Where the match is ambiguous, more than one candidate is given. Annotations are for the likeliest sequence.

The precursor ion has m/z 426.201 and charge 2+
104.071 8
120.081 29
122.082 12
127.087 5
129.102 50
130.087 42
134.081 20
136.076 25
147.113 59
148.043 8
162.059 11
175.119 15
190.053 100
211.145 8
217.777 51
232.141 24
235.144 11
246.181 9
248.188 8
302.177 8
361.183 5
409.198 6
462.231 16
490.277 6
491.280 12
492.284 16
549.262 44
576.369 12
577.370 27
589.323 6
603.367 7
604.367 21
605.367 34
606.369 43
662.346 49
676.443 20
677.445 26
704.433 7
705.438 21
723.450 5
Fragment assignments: a(1) at 162.06; y(1) at 175.12; b(1) at 190.05; y(2) at 232.14; y(3) at 361.18; y(4) at 462.23; y(5) at 549.26; y(6) at 662.35
Top candidate: [Acetyl]-M[Oxidation]LSTEGR - 99%
PTMs: acetylation on the N-terminus and oxidation on M1
Calculated monoisotopic mass: 850.3855 Da
Explained intensity: 30%
Backbone bonds with an ion: 6 of 6
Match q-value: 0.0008
Species: Homo sapiens
Stretches of unproven order: none

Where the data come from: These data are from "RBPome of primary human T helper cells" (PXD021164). Taxonomy: Homo sapiens. Proteolysis was carried out with trypsin. The spectra come from Q Exactive HF, and fragmentation was by HCD.